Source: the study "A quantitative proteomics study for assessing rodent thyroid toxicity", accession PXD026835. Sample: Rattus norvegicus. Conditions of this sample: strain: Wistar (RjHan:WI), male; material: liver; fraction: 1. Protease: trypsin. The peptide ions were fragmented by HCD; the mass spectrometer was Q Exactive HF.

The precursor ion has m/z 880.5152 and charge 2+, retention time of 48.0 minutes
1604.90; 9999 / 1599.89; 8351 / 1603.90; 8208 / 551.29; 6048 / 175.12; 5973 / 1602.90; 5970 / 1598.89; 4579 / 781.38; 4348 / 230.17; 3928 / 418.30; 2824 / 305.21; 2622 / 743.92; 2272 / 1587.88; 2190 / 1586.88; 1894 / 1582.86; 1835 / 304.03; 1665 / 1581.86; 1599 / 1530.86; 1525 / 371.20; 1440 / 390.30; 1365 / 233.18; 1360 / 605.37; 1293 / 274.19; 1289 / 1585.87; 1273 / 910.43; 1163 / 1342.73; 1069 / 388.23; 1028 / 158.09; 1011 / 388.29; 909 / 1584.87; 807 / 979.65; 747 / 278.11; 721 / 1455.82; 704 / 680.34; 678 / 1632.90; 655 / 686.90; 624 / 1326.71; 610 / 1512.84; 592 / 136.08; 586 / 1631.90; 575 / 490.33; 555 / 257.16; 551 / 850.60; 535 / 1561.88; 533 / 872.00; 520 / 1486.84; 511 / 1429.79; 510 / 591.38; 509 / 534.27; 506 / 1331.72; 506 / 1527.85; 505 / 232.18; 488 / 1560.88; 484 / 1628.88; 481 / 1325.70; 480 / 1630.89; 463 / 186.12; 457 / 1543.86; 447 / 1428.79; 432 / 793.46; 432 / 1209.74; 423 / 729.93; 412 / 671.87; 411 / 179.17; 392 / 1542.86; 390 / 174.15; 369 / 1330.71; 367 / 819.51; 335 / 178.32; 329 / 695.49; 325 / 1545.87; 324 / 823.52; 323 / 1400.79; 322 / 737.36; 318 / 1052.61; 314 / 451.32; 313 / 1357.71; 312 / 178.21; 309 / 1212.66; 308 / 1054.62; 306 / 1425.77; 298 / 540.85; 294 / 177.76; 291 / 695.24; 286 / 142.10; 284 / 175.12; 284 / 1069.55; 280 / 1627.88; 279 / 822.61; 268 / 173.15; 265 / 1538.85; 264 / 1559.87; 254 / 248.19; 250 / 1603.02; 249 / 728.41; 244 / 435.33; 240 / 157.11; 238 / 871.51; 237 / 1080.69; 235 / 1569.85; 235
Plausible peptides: {"[+304.2071]-LK[+304.2071]ETEYNVR": 0.99}
Elemental formula: C66[13C]14H132N16[15N]4O23 | Calculated mass: 1759.0125 Da | Protein's organism: Rattus norvegicus | Order not fixed by the main ion series: none
Fragment assignments: 175.12 [y1], 274.19 [y2], 388.23 [y3], 551.29 [y4], 680.34 [y5], 781.38 [y6], 910.43 [y7], 1342.73 [y8], 671.87 [y8^2+], 418.30 [b1], 850.60 [b2], 979.65 [b3], 1080.69 [b4], 540.85 [b4^2+], 1209.74 [b5], 605.37 [b5^2+], 686.90 [b6^2+], 1486.84 [b7], 743.92 [b7^2+], 793.46 [b8^2+], 157.11 [y1-H2O], 158.09 [y1-NH3], 257.16 [y2-NH3], 371.20 [y3-NH3], 534.27 [y4-NH3], 1325.70 [y8-NH3], 390.30 [a1], 822.61 [a2], 871.51 [precursor-H2O^2+], 872.00 [precursor-NH3^2+], 136.08 [immonium Y], 305.21 [intact tag], 1326.71 [y8-NH3 M+1]